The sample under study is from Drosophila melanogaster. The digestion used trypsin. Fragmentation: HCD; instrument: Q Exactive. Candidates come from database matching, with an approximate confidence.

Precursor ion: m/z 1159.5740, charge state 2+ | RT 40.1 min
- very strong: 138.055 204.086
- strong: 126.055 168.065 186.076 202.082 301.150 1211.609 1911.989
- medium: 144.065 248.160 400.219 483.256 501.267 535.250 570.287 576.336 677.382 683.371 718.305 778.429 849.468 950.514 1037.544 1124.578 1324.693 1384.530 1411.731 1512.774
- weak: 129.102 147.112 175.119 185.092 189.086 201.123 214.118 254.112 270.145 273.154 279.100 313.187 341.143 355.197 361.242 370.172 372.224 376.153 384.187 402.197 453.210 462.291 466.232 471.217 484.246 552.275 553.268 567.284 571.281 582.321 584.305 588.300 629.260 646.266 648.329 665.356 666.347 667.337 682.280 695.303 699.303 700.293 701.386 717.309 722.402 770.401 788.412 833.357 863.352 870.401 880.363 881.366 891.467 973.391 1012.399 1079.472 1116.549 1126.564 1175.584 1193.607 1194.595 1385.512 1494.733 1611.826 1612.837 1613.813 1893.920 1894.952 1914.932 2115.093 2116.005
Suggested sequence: SNVVTSISSSTATTNTITK and O-linked sugar of composition HexNAc2 (+406.159 Da), position not fixed by the fragments
Assignment confidence: 0.90
Observed mass: 2317.133 Da
Annotation: 129.102 y1-H2O, 138.055 oxonium HexNAc fragment, 144.065 oxonium HexNAc fragment, 147.112 y1, 168.065 oxonium HexNAc-2H2O, 186.076 oxonium HexNAc-H2O, 189.086 internal TS, 201.123 internal VT, 202.082 b2, 204.086 oxonium HexNAc, 214.118 internal NV, 248.160 y2, 273.154 a3, 301.150 b3, 313.187 internal NVV, 361.242 y3, 372.224 a4, 400.219 b4, 462.291 y4, 483.256 b5-H2O, 501.267 b5, 570.287 b6-H2O, 576.336 y5, 588.300 b6, 677.382 y6, 683.371 b7-H2O, 701.386 b7, 770.401 b8-H2O, 778.429 y7, 788.412 b8, 849.468 y8, 950.514 y9, 1037.544 y10, 1116.549 b12-H2O, 1124.578 y11, 1193.607 y12-H2O, 1194.595 y12-NH3, 1211.609 y12, 1324.693 y13, 1411.731 y14, 1512.774 y15, 1611.826 y16, 1612.837 y16 isotope, 1911.989 Y0